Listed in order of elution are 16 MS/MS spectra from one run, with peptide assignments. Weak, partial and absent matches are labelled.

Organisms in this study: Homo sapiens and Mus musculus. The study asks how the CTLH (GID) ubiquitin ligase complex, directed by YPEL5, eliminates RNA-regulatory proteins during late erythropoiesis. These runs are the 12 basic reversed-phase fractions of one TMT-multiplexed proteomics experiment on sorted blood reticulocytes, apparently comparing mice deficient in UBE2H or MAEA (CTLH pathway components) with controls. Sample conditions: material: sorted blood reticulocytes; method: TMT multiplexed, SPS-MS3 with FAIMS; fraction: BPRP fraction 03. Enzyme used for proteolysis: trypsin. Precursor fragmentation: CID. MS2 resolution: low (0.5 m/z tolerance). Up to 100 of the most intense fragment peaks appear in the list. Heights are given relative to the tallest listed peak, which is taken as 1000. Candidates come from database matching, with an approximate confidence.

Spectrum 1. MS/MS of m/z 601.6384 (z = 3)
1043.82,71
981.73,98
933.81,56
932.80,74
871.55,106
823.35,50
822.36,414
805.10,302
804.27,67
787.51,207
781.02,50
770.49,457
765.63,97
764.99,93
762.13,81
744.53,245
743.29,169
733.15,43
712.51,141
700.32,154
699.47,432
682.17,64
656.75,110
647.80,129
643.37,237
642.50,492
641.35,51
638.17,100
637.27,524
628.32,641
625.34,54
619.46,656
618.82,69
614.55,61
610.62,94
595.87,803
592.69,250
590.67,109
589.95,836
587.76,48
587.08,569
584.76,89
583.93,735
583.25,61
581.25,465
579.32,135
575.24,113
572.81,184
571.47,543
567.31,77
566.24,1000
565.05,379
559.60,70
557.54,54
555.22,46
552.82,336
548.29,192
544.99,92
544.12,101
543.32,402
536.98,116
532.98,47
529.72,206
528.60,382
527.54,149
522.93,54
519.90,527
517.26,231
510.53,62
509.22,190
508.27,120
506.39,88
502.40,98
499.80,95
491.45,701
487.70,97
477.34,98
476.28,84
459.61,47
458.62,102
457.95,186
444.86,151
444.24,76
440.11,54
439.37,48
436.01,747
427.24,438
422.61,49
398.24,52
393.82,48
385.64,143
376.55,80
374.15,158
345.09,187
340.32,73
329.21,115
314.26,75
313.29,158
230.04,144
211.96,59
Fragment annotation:
329.21,b1
444.24,b2
491.45,b8^2
509.22,y4
517.26,y10^2
519.90,b9^2
543.32,b3
544.12,b3 M+1
552.82,y11^2
566.24,y5
567.31,y5 M+1
581.25,y12^2
583.93,b10^2
595.87,parent-18^3
619.46,b11^2
637.27,y6
638.17,y6 M+1
642.50,b4
643.37,b4 M+1
647.80,b12^2
699.47,b5
700.32,b5 M+1
770.49,b6
822.36,y8
823.35,y8 M+1
Best hit: [+229.1629]-VDVVGAT[-18.0106]QGQAGSC[+57.0215]SR, 85%
Modified residues: a TMT 6/10/11-plex tag on the N-terminus, dehydration on T7 and carbamidomethylation on C14
Calculated mass: 1801.8944 Da

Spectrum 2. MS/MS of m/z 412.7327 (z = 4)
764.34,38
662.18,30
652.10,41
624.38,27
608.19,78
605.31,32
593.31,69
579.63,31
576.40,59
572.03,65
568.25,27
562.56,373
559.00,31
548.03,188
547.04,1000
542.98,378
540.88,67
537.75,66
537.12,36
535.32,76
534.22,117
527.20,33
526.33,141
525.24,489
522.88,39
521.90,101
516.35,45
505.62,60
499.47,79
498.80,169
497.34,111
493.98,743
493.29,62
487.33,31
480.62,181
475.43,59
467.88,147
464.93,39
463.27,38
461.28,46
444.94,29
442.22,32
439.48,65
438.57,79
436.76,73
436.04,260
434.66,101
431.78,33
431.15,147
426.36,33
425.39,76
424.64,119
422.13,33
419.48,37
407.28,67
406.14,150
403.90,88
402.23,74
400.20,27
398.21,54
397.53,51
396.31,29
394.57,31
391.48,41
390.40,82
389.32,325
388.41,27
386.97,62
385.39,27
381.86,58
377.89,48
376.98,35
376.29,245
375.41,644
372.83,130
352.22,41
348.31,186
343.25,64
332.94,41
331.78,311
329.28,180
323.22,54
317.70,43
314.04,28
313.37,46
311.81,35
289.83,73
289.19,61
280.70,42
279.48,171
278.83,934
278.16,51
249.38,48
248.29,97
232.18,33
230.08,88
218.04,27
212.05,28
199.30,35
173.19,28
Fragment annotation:
329.28,b1
331.78,b4^2
375.41,y8^3
389.32,b5^2
436.04,y6^2
463.27,y2
493.98,y7^2
497.34,a3
525.24,b3
526.33,b3 M+1
534.22,y3
562.56,y8^2
Best hit: [+229.1629]-VPVHDVTDASK[+229.1629] with a sodium ion in place of a proton (+21.982 Da) (unlocalised), 90%

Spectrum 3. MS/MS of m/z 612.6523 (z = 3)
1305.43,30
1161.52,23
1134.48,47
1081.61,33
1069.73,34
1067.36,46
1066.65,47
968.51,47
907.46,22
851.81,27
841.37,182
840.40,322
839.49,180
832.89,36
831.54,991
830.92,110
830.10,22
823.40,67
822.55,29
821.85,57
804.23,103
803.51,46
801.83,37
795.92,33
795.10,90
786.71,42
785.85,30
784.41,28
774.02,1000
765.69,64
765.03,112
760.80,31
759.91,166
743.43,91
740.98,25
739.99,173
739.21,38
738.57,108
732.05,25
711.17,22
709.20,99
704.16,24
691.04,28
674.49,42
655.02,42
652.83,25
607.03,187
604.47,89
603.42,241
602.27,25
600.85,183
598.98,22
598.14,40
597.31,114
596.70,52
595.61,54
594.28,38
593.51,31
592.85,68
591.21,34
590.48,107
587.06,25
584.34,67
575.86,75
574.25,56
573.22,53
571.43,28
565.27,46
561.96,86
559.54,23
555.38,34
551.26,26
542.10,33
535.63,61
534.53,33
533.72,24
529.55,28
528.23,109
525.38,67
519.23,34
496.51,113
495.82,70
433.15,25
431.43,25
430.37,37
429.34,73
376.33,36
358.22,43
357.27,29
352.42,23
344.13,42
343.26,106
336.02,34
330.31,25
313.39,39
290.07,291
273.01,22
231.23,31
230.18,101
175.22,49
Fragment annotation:
175.22,y1
290.07,y2
330.31,a1
358.22,b1
429.34,b2
528.23,y4
597.31,y11-18^2 or a4
738.57,b5
739.99,y14^2
765.03,b13-18^2
774.02,b13^2
831.54,b14^2
Best hit: [+229.1629]-QAVPLIGSQANSEDR with a sodium ion in place of a proton (+21.982 Da) (unlocalised), 90%

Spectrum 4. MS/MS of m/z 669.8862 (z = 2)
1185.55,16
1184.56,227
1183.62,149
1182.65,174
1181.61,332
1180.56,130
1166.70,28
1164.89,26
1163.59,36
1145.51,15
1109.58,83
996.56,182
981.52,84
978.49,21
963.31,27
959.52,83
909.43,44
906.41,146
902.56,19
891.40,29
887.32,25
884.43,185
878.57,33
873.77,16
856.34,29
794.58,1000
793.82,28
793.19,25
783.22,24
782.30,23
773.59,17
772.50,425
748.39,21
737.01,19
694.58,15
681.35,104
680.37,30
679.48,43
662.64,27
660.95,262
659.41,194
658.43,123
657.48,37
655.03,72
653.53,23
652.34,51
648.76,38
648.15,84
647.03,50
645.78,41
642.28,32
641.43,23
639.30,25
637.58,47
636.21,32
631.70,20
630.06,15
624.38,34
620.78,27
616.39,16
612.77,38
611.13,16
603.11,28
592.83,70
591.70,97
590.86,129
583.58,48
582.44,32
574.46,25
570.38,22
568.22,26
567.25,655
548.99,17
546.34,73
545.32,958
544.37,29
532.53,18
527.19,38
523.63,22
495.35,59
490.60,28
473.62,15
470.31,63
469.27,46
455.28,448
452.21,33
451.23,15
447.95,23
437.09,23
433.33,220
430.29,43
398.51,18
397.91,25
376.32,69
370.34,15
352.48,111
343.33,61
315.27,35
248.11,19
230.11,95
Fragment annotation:
315.27,a1
343.33,b1
376.32,y1
430.29,b2
433.33,y2
455.28,y6^2
545.32,b3
546.34,b3 M+1
567.25,y3-17
568.22,y3-17 M+1
658.43,b4
660.95,parent-18^2
681.35,y4
794.58,y5
891.40,y6-18
906.41,b6
909.43,y6
978.49,y7-18
996.56,y7
Best hit: [+229.1629]-LSDIPEGK[+229.1629], carrying a sodium ion in place of a proton (+21.982 Da) at an undetermined site, 90%

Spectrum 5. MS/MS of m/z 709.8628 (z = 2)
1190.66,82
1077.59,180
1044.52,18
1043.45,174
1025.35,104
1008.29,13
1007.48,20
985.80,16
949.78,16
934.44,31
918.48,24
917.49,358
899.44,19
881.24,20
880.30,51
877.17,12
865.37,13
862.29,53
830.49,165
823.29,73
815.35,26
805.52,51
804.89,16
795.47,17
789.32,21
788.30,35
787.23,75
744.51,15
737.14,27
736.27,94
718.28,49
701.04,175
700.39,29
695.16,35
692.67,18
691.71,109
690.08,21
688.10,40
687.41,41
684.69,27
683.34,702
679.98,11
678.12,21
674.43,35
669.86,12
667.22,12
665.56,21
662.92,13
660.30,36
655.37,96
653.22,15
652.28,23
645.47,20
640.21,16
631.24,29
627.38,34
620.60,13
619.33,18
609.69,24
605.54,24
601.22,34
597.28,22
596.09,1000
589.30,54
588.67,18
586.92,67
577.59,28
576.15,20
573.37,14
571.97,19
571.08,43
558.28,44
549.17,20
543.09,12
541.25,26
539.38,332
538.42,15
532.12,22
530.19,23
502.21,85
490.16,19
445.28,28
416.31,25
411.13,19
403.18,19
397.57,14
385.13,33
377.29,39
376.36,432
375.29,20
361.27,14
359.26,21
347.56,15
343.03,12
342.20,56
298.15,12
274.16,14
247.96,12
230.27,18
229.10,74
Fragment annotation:
229.10,b2
342.20,b3
359.26,y1-17
376.36,y1
377.29,y1 M+1
502.21,b4
539.38,y2
589.30,b5
596.09,y8^2 or y3
683.34,y4
701.04,parent-18^2
718.28,b6-18
736.27,b6
737.14,b6 M+1
823.29,b7
830.49,y5
862.29,b8-18
880.30,b8
881.24,b8 M+1
917.49,y6
918.48,y6 M+1
1025.35,b9-18
1043.45,b9
1044.52,b9 M+1
1077.59,y7
1190.66,y8
Best hit: VELC[+57.0215]SFSGYK[+229.1629], 99%
Modified residues: carbamidomethylation on C4 and a TMT 6/10/11-plex tag on K10
Calculated mass: 1417.7114 Da

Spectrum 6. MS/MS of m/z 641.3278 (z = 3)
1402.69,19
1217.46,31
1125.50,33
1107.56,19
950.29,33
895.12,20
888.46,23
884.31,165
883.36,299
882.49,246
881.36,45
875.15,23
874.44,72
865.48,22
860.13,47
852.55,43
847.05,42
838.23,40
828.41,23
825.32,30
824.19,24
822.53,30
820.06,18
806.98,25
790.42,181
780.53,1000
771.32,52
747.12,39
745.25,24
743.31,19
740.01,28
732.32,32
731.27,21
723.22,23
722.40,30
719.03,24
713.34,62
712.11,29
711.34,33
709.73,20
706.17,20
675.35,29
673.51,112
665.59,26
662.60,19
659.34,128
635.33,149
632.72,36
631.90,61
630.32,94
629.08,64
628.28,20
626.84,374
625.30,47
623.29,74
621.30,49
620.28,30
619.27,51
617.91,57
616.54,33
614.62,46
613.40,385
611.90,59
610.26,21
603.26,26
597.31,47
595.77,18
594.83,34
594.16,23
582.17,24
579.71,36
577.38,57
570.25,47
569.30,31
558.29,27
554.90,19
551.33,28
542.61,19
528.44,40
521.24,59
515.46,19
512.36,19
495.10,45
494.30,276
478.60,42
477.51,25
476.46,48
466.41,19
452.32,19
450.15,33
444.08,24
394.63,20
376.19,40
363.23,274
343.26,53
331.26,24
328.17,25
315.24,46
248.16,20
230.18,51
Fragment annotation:
315.24,a1
343.26,b1
363.23,y3
577.38,y5
635.33,parent-18^3
659.34,b5
673.51,b11^2
740.01,y14^2
780.53,b13^2
790.42,y15^2
822.53,b6
Best hit: [+229.1629]-ITASGYTTGIEVDSTR + a sodium ion in place of a proton (+21.982 Da) (site open), 90%

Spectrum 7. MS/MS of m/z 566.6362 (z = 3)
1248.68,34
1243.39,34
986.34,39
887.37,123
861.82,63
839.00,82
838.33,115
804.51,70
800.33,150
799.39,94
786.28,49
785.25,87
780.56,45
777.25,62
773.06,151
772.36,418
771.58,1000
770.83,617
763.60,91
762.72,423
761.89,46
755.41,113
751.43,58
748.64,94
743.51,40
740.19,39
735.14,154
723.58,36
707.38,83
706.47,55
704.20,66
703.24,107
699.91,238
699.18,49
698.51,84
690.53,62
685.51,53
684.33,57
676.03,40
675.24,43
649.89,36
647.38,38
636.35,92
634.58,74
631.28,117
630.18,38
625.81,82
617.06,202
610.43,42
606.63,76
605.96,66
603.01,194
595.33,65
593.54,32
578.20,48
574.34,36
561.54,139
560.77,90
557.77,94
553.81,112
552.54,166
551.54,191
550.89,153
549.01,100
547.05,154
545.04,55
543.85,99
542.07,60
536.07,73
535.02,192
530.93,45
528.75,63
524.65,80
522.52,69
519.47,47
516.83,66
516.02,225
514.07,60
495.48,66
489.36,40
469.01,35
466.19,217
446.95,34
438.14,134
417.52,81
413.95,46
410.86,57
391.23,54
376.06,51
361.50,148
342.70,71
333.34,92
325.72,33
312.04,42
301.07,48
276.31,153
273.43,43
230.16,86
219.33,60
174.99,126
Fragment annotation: -
Best hit: no peptide assigned

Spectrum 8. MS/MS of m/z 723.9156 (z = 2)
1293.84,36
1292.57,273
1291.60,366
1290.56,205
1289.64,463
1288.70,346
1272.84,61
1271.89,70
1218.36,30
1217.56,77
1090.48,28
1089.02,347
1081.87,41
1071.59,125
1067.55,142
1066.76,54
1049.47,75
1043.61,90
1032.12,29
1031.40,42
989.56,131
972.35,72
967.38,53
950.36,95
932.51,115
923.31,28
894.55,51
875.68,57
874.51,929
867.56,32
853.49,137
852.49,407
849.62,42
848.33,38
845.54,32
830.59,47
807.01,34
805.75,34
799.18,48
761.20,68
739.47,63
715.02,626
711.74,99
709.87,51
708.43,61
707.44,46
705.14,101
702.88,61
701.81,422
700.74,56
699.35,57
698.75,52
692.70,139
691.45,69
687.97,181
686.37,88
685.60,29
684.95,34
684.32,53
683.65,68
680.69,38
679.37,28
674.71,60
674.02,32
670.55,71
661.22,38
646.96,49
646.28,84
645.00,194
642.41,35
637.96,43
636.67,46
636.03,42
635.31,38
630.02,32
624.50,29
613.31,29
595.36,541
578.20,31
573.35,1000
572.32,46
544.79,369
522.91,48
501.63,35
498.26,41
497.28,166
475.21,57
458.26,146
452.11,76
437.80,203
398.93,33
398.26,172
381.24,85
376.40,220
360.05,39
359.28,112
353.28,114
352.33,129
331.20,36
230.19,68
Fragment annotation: -
Best hit: no reliable match

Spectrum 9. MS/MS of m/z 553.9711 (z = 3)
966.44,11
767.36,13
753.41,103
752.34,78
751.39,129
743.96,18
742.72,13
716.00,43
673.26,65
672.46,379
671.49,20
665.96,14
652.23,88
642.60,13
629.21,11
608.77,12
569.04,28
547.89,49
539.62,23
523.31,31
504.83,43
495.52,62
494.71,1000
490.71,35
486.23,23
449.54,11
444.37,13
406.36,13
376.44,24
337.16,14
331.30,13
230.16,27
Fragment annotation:
376.44,y1
494.71,y6^2
504.83,b7^2
523.31,y2
652.23,y3
672.46,b4
Best hit: [+229.1629]-TLLDANEEFK[+229.1629] with a sodium ion in place of a proton (+21.982 Da); the site is not settled, 85%

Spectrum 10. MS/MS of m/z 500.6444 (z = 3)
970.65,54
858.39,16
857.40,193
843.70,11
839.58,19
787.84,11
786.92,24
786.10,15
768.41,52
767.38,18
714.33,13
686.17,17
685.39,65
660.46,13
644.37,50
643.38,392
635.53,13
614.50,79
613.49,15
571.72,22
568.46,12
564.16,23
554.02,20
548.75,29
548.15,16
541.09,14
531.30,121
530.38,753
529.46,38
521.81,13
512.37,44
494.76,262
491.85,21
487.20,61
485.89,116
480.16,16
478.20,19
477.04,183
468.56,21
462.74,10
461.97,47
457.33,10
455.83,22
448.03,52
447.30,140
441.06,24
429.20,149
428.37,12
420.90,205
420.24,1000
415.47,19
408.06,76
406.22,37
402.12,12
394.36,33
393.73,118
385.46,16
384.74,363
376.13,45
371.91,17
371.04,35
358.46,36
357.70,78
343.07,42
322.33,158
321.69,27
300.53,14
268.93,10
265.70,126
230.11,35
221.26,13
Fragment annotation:
230.11,y2^2
265.70,y3^2
322.33,y4^2
357.70,y5^2
376.13,y1
384.74,b6-18^2
393.73,b6^2
420.24,b7-18^2
429.20,b7^2
477.04,b8-18^2
485.89,b8^2
494.76,parent-18^3
530.38,y3
531.30,y3 M+1
614.50,b4
643.38,y4
644.37,y4 M+1
685.39,b5
768.41,b6-18
857.40,b7
858.39,b7 M+1
970.65,b8
Best hit: [+229.1629]-LEAAATALAT[-18.0106]K[+229.1629], 90%
Modified residues: a TMT 6/10/11-plex tag on the N-terminus, dehydration on T10 and a TMT 6/10/11-plex tag on K11
Calculated mass: 1498.9125 Da

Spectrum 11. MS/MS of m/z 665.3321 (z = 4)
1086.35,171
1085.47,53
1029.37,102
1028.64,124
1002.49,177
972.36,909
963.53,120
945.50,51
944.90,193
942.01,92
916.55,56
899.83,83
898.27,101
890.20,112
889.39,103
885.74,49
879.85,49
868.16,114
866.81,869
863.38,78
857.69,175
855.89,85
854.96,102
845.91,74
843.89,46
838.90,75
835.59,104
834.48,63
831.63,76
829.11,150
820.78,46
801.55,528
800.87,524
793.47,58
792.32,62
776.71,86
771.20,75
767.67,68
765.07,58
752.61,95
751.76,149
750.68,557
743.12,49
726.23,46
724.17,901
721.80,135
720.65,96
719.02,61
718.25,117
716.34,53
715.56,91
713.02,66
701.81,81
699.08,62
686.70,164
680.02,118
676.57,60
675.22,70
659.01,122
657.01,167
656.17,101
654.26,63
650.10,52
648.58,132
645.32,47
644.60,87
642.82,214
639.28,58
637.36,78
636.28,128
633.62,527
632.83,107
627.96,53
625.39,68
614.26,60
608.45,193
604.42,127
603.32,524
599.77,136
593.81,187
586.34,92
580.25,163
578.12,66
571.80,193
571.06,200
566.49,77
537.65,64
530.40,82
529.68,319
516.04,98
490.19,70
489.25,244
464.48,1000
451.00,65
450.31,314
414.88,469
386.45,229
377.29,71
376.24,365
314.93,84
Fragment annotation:
376.24,y1
377.29,y1 M+1
414.88,b5^2
464.48,b6^2
489.25,y2
490.19,y2 M+1
529.68,b7^2
580.25,b8^2
586.34,y3-17
603.32,y3
604.42,y3 M+1
644.60,b10^2
656.17,b3
686.70,y10^2
721.80,y11^2
750.68,y12^2
771.20,b4
800.87,y13^2
854.96,b14^2
863.38,y5
866.81,y14^2
898.27,b15^2
944.90,y16^2
972.36,b16^2
1028.64,b17^2
1085.47,b18^2
Best hit: [+229.1629]-C[+57.0215]EHDGVMTGANGEVSFINIK[+229.1629] and a sodium ion in place of a proton (+21.982 Da), position not fixed by the fragments, 90%

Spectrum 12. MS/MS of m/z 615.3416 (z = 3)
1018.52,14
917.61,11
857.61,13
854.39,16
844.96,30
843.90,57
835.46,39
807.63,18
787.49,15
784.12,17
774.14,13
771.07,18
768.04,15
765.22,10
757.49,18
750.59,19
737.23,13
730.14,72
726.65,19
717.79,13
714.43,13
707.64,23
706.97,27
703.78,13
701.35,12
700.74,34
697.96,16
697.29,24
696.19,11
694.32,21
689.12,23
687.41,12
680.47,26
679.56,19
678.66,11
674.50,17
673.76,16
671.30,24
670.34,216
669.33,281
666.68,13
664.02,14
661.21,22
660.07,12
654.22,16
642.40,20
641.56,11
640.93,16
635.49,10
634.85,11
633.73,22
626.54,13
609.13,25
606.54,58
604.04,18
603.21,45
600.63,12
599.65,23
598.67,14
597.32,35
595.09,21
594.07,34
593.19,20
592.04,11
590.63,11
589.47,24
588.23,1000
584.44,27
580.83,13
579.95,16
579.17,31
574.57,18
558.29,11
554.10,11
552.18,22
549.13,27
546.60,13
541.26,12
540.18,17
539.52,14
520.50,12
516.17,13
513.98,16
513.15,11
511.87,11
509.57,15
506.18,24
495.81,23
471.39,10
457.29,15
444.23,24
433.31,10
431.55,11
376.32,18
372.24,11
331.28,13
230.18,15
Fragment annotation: -
Best hit: none found

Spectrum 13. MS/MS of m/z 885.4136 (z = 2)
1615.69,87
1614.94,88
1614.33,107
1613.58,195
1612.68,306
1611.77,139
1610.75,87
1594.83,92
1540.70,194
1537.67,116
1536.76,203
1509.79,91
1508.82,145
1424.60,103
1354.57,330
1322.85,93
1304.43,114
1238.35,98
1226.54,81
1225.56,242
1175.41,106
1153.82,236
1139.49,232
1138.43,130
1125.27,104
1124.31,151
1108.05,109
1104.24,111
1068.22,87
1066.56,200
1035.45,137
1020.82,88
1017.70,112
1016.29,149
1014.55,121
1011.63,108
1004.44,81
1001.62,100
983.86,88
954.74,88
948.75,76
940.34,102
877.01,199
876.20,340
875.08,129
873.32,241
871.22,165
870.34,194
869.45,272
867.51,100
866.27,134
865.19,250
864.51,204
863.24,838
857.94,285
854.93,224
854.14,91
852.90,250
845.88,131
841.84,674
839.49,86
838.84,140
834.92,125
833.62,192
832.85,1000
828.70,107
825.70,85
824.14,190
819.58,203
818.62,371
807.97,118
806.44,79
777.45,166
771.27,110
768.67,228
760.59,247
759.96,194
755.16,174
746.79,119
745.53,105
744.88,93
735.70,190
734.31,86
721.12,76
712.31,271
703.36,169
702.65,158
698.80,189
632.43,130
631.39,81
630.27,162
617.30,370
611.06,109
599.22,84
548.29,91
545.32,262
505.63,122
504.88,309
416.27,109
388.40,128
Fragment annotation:
416.27,b1
545.32,b2
876.20,parent-18^2
1225.56,y10
1226.54,y10 M+1
1354.57,y11
1536.76,b10
1537.67,b10 M+1
Best hit: [+229.1629]-WETNTYEFTLQS + a sodium ion in place of a proton (+21.982 Da) (site open), 40%

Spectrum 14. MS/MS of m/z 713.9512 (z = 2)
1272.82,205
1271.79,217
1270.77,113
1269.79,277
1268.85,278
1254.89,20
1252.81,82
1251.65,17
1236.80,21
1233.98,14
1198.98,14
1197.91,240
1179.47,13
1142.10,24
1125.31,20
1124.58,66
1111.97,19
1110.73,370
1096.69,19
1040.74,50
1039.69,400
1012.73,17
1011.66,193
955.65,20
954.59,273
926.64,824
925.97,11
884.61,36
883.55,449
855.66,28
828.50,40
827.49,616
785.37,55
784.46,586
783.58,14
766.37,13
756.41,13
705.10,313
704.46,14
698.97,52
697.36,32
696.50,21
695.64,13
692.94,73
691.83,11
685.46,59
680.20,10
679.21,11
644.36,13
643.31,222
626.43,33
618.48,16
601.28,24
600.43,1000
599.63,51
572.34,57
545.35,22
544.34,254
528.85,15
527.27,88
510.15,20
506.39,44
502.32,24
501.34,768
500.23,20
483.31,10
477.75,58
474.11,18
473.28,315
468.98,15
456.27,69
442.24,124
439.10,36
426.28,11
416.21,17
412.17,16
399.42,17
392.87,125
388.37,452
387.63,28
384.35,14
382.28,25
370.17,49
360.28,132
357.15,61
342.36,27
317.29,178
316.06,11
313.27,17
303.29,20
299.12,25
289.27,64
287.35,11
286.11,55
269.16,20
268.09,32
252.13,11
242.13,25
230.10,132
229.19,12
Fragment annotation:
286.11,y2-17
289.27,a1
317.29,b1
360.28,a2
370.17,b2-18
388.37,b2
456.27,y4-17
473.28,y4
474.11,y4 M+1
501.34,b3
502.32,b3 M+1
527.27,y5-17
544.34,y5
545.35,y5 M+1
572.34,a4
600.43,b4
601.28,b4 M+1
626.43,y6-17
643.31,y6
644.36,y6 M+1
685.46,a5
697.36,y7-17
705.10,parent-18^2
784.46,b6
785.37,b6 M+1
827.49,y8
828.50,y8 M+1
855.66,a7
883.55,b7
884.61,b7 M+1
926.64,y9
954.59,b8
955.65,b8 M+1
1011.66,b9
1012.73,b9 M+1
1039.69,y10
1040.74,y10 M+1
1110.73,y11
1252.81,b11
Best hit: [+229.1629]-SAIVLAVAGLQR, 99%
Modified residues: a TMT 6/10/11-plex tag on the N-terminus
Calculated mass: 1425.8870 Da

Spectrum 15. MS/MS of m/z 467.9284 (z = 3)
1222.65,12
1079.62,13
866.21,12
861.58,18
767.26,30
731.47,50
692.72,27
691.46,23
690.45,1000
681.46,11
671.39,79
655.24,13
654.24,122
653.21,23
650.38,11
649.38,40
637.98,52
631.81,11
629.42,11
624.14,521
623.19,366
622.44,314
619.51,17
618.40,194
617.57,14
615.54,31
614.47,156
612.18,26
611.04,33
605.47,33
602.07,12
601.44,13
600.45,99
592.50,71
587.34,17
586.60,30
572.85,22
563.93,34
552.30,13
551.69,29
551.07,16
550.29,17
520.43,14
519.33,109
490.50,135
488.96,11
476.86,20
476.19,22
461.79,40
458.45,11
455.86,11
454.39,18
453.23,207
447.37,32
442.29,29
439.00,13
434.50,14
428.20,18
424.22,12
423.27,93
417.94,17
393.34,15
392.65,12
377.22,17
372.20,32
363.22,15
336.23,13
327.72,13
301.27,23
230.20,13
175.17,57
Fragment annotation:
175.17,y1
301.27,b1
372.20,b2
423.27,y3
424.22,y3 M+1
442.29,y7^2
490.50,b7^2
519.33,b3
520.43,b3 M+1
563.93,b8^2
600.45,b4-18
601.44,b4-18 M+1
605.47,b9-18^2
614.47,b9^2
618.40,b4
619.51,b4 M+1
654.24,y5-17
655.24,y5-17 M+1
671.39,y5
731.47,b5
Best hit: [+229.1629]-AAFVLPEFTR with a sodium ion in place of a proton (+21.982 Da); the site is not settled, 90%

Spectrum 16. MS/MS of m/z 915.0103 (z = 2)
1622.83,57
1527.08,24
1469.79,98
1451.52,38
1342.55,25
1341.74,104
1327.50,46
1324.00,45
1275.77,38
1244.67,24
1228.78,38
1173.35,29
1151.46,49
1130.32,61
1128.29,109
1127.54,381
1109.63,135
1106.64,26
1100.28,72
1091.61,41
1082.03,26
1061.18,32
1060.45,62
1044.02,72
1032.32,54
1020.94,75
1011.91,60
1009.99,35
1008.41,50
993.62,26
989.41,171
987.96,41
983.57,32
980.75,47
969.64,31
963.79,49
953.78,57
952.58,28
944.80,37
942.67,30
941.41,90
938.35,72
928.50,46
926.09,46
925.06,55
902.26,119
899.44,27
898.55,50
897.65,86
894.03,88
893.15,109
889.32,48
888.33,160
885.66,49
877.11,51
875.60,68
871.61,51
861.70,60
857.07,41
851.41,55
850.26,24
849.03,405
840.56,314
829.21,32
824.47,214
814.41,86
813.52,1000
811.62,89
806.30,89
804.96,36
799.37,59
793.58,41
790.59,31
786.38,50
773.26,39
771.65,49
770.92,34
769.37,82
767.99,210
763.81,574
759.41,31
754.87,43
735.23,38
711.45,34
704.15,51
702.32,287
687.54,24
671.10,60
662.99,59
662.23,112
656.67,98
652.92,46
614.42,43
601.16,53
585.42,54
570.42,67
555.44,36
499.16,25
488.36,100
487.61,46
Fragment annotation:
488.36,y5
585.42,b3
601.16,y6
702.32,y7
769.37,b5
840.56,b6
888.33,y8
889.32,y8 M+1
941.41,b7
989.41,y9
1060.45,y10
1109.63,b8-18
1127.54,b8
1228.78,b9
1244.67,y12
1341.74,b10
1342.55,b10 M+1
1469.79,b11
Best hit: [+229.1629]-NQLALATWTIQGVAN, 99%
Modified residues: a TMT 6/10/11-plex tag on the N-terminus
Calculated mass: 1828.0046 Da